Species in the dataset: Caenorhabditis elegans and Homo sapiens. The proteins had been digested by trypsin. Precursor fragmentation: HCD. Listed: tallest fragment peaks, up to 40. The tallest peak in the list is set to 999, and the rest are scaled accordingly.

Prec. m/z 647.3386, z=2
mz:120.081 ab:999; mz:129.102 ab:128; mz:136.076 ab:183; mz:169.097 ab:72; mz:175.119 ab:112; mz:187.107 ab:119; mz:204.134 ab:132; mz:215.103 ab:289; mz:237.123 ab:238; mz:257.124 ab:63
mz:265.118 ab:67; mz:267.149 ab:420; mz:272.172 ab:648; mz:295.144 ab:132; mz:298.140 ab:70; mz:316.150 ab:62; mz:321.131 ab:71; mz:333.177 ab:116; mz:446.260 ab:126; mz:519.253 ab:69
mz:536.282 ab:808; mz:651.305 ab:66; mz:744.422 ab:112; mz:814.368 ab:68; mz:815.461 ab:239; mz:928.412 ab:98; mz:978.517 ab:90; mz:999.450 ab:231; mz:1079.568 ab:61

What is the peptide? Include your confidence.
#1 VDTYANALLEGK - confident

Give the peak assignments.
y1-H2O = 129.102; Y immonium = 136.076; a2 = 187.107; y2 = 204.134; b2 = 215.103; internal ANA = 257.124; b3-H2O = 298.140; b3 = 316.150; y3 = 333.177; y4 = 446.260; y7 = 744.422; y8 = 815.461; y9 = 978.517; y10 = 1079.568
Probable second peptide in the scan: FFANYDPYTR, charge 2, m/z 647.30; its peaks: y1 = 175.119; b2 = 295.144; y4 = 536.282; y5 = 651.305; y6 = 814.368; y7 = 928.412; y8 = 999.450